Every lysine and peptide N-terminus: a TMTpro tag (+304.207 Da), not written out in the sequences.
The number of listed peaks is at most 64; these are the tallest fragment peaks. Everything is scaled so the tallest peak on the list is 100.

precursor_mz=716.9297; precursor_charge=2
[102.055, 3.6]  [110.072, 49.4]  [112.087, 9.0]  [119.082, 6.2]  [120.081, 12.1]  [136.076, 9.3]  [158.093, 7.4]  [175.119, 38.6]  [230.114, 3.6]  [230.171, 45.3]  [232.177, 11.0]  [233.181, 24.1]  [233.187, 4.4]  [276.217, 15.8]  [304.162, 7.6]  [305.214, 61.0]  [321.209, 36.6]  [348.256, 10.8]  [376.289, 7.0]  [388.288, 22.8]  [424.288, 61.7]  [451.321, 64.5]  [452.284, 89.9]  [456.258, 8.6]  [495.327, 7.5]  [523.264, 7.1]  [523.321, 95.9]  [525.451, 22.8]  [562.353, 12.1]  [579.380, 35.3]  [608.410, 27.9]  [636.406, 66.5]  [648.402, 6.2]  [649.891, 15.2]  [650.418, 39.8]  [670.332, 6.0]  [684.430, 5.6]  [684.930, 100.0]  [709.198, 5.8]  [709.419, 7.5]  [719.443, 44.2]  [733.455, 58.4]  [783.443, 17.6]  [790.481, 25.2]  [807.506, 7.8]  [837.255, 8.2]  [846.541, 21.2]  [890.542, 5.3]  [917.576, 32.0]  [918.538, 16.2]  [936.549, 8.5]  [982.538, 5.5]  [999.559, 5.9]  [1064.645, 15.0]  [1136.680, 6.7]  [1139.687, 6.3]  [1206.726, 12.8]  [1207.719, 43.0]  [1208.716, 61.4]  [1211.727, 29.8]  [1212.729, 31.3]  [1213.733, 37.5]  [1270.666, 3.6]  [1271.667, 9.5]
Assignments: 120.081 imm. F; 305.214 tag ion; 424.288 a1; 451.321 y1; 452.284 b1; 495.327 a2; 523.321 b2; 562.353 y2-NH3; 579.380 y2; 608.410 a3; 636.406 b3; 650.418 y3; 684.930 prec-CH4SO^2+; 719.443 b4-CH4SO; 733.455 y4-CH4SO; 783.443 b4; 790.481 b5-CH4SO; 846.541 y5-CH4SO; 917.576 y6-CH4SO; 918.538 b6-CH4SO; 982.538 b6
Candidate: FALM[Oxidation]AQK 99%
Chemical formula: C53[13C]14H111N11[15N]4O16S
Mass error: +3.0 ppm
Explained intensity: 56%
Cleavages seen: 6 of 6
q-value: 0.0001
Protein: Complex I assembly factor ACAD9, mitochondrial (Acad9, Q8JZN5)
Taxon: Mus musculus
Order not fixed by the main ion series: none

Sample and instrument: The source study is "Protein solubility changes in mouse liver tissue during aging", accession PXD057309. The sample was obtained from Mus musculus. Experimental condition: run type: fraction series; material: liver; fraction: 15. Cleaved with trypsin. The peptide ions were fragmented by HCD; the mass spectrometer was Orbitrap Exploris 480.